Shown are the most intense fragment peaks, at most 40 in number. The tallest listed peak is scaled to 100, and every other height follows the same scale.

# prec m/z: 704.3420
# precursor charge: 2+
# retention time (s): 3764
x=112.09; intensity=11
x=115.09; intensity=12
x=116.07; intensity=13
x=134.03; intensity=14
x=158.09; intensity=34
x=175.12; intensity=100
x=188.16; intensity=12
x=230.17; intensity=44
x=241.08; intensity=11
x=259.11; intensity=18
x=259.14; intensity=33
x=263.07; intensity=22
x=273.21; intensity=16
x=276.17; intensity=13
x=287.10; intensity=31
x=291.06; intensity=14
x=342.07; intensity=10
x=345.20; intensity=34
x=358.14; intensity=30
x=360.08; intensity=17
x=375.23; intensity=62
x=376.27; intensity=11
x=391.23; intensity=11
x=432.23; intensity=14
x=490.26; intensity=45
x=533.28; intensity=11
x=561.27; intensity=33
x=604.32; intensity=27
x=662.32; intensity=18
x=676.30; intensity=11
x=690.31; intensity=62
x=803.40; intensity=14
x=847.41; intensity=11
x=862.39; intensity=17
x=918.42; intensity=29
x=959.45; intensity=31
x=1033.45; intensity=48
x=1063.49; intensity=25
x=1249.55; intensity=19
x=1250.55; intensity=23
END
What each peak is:
175.12  y1 +R
276.17  y2 +T
375.23  y3 +V
490.26  y4 +D
847.41  y7 +EID
1063.49  y9 +SE
345.20  b1 +[+229.1629]-D
432.23  b2 +S
561.27  b3 +E
690.31  b4 +E
803.40  b5 +I
918.42  b6 +D
1033.45  b7 +D
158.09  y1-NH3
259.14  y2-NH3
533.28  a3
662.32  a4
112.09  imm R-NH3
230.17  intact tag
Top candidate: [+229.1629]-DSEEIDDVTR
Posterior probability: 0.99
Modified residues: a TMT 6/10/11-plex tag on the N-terminus; Bonds covered: 9 of 9; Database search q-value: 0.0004; Species: Homo sapiens

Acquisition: This one is from Homo sapiens. Digestion enzyme: trypsin. Which instrument? Q Exactive.